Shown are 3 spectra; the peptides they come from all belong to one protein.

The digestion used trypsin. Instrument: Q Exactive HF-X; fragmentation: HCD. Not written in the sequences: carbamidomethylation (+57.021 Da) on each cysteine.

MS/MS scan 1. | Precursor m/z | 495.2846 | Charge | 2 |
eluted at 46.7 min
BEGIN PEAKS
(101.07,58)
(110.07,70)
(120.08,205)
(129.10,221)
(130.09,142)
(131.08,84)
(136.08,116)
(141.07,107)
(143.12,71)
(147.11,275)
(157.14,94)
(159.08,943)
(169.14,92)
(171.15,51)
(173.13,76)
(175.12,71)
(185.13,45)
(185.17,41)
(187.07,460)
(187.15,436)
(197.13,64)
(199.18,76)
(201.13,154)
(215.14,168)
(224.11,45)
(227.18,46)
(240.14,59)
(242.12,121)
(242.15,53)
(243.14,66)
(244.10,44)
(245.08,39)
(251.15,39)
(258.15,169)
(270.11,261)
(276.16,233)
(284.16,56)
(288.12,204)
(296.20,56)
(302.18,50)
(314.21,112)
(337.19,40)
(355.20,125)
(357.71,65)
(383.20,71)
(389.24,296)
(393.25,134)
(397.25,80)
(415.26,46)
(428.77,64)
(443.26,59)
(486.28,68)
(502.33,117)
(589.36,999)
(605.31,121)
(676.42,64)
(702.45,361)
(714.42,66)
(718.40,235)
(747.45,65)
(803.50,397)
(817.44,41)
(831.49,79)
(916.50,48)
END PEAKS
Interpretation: DATISILEK - 0.99
What each peak is:
ion	m/z
y(1)-H2O+	129.10
y(1)-NH3+	130.09
y(1)+	147.11
a(2)+	159.08
int IS-CO	173.13
b(2)+	187.07
int TI-CO	187.15
int TI-H2O	197.13
int IL-CO	199.18
int IS	201.13
int TI	215.14
int IL	227.18
int LE	243.14
y(2)-H2O+	258.15
b(3)-H2O+	270.11
y(2)+	276.16
int TIS-H2O	284.16
b(3)+	288.12
int ISI-H2O	296.20
int TIS	302.18
int ISI	314.21
b(4)-H2O+	383.20
y(3)+	389.24
y(7)-H2O++	393.25
int TISI	415.26
y(8)-H2O++	428.77
int SILE	443.26
parent-H2O++	486.28
y(4)+	502.33
y(5)+	589.36
y(6)+	702.45
b(7)+	714.42
y(7)+	803.50

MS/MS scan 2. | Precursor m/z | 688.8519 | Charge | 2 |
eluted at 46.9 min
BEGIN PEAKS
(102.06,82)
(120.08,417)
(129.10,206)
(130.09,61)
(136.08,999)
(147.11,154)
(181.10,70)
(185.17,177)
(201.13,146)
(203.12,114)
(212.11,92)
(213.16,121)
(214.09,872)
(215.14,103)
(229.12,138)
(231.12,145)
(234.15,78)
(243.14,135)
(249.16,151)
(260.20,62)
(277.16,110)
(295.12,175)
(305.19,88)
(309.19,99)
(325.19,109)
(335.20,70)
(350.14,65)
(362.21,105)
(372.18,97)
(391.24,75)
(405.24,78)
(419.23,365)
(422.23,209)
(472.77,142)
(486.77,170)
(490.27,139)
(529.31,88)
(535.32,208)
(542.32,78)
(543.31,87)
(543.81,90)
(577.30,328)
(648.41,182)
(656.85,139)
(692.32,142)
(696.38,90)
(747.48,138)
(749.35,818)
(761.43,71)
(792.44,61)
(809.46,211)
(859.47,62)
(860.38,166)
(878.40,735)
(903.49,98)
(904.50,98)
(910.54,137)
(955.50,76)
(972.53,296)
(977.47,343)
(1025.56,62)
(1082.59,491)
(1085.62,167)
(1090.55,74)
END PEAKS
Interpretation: FM[Oxidation]GDYVILSTSK - 0.99
What each peak is:
ion	m/z
imm F	120.08
y(1)-H2O+	129.10
y(1)-NH3+	130.09
imm Y	136.08
y(1)+	147.11
b(2)-CH4SO+	231.12
y(2)+	234.15
b(2)+	295.12
y(3)+	335.20
y(4)+	422.23
y(5)+	535.32
parent-CH4SO++	656.85
y(7)+	747.48
y(8)+	910.54
y(9)+	1025.56
y(10)+	1082.59

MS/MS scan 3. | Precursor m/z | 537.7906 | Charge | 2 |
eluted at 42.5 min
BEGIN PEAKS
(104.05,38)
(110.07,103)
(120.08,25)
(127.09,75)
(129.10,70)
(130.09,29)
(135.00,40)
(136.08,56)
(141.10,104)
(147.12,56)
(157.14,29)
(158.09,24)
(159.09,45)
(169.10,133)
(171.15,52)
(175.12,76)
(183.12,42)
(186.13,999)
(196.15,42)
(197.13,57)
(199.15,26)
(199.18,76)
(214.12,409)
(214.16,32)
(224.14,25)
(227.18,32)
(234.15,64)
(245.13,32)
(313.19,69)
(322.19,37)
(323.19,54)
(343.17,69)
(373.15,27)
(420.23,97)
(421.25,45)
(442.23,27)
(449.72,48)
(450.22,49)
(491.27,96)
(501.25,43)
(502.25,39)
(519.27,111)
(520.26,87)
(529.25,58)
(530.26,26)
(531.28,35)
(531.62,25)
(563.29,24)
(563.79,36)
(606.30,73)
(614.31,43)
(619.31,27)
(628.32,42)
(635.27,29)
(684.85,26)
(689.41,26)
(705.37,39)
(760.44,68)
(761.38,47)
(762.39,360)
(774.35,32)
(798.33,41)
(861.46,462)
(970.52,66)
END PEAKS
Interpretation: NVVGVDAWSK - 0.99
What each peak is:
ion	m/z
y(1)-H2O+	129.10
y(1)-NH3+	130.09
y(1)+	147.12
imm W	159.09
int VV-CO	171.15
a(2)+	186.13
int VV	199.15
b(2)+	214.12
y(2)+	234.15
b(3)+	313.19
int GVDA	343.17
y(3)+	420.23
y(4)+	491.27
y(5)+	606.30
y(6)+	705.37
y(7)+	762.39
y(8)+	861.46

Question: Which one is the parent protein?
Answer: ABC transporter substrate-binding protein (BTBSAS_10010, A0A1D2KS97, Brochothrix thermosphacta).

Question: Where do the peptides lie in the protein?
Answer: NVVGVDAWSK (73-82), DATISILEK (183-191), FMGDYVILSTSK (242-253).

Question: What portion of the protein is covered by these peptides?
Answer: That is 31 of 307 residues, so 10%.